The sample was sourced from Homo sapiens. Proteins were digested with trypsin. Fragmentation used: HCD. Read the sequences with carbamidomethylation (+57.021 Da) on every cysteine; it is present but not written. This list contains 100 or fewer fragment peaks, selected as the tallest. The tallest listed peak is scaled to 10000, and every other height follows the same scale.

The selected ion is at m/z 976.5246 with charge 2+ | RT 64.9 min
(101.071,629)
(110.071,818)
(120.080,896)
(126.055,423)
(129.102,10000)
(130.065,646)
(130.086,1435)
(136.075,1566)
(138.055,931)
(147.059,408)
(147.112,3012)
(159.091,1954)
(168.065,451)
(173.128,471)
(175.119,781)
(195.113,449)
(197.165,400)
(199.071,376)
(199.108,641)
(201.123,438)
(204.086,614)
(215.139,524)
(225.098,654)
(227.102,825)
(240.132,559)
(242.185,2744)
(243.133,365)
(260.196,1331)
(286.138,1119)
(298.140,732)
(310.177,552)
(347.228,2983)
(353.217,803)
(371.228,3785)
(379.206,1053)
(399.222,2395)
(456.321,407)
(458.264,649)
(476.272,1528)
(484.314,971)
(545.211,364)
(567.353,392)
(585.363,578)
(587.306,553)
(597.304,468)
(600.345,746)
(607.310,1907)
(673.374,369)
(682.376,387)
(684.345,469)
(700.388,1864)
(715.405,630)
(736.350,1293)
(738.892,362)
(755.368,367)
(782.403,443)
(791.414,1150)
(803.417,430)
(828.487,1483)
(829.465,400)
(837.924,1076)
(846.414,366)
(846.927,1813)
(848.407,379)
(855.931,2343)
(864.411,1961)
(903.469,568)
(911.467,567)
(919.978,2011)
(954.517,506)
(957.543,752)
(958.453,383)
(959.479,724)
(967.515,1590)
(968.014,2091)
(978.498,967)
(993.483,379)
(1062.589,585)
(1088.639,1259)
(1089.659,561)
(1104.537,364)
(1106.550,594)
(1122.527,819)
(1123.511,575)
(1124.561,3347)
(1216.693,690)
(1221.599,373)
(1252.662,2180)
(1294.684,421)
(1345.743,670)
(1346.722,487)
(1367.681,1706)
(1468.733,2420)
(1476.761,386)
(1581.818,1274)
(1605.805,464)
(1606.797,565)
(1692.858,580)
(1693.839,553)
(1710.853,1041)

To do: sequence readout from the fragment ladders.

The precursor ion (m/z 976.5246, charge 2+) has a neutral mass of 1951.035 Da.

y ladder as read from the C-terminus, with water plus a proton (19.018) as the base:
y1 147.112: +128.094 = K
y2 260.196: +113.084 = L/I
y3 347.228: +87.032 = S
y4 476.272: +129.044 = E
y5 607.310: +131.038 = M
y6 736.350: +129.040 = E
y7 864.411: +128.061 = Q
y9 1124.561: +260.150 = a gap (could be F + L/I, in either order)
y10 1252.662: +128.101 = K
y11 1367.681: +115.019 = D
y12 1468.733: +101.052 = T
y13 1581.818: +113.085 = L/I
y14 1710.853: +129.035 = E
From the final y ion to the full peptide (MH+): 241.19 = a gap (could be K + L/I, in either order)

We read the b series from the N-terminus, starting from a proton (1.007):
b2 242.185: +241.178 = a gap (could be K + L/I, in either order)
b3 371.228: +129.043 = E
b4 484.314: +113.086 = L/I
b5 585.363: +101.049 = T
b6 700.388: +115.025 = D
b7 828.487: +128.099 = K
b9 1088.639: +260.152 = a gap (could be F + L/I, in either order)
b10 1216.693: +128.054 = Q
b11 1345.743: +129.050 = E
b(n) 1692.858: +347.115 = residues left unassigned
What remains between the final b ion and the whole peptide (MH+, less water)? 241.17 = a gap (could be K + L/I, in either order)

These singly charged ions give only part of the sequence: (241.178 Da)ELTDK(260.152 Da)QEMESLK. I and L are not distinguished.

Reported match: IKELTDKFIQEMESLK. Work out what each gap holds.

241.178 Da is IK, whose residues add up to 241.179.
260.152 Da is FI, whose residues add up to 260.152.
The peptide's calculated mass is 1951.034 Da.

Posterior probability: 99%
Fragment annotation: 147.112: y1; 260.196: y2; 347.228: y3; 476.272: y4; 607.310: y5; 736.350: y6; 864.411: y7; 1124.561: y9; 1252.662: y10; 1367.681: y11; 684.345: y11 2+; 1468.733: y12; 1581.818: y13; 791.414: y13 2+; 1710.853: y14; 855.931: y14 2+; 919.978: y15 2+; 242.185: b2; 371.228: b3; 484.314: b4; 585.363: b5; 700.388: b6; 828.487: b7; 1088.639: b9; 1216.693: b10; 1345.743: b11; 673.374: b11 2+; 1476.761: b12; 738.892: b12 2+; 1605.805: b13; 803.417: b13 2+; 1692.858: b14; 846.927: b14 2+; 903.469: b15 2+; 129.102: y1-H2O; 130.086: y1-NH3; 458.264: y4-H2O; 846.414: y7-H2O; 959.479: y8-H2O; 1106.550: y9-H2O; 782.403: y13-H2O 2+; 1693.839: y14-NH3; 911.467: y15-NH3 2+; 353.217: b3-H2O; 567.353: b5-H2O; 682.376: b6-H2O; 957.543: b8-H2O; 600.345: b10-NH3 2+; 837.924: b14-H2O 2+; 967.515: parent-H2O 2+; 968.014: parent-NH3 2+; 173.128: internal SL-CO; 201.123: internal SL; 215.139: internal LT; 243.133: internal EL; 101.071: imm. Q; 120.080: imm. F; 1606.797: b13 13C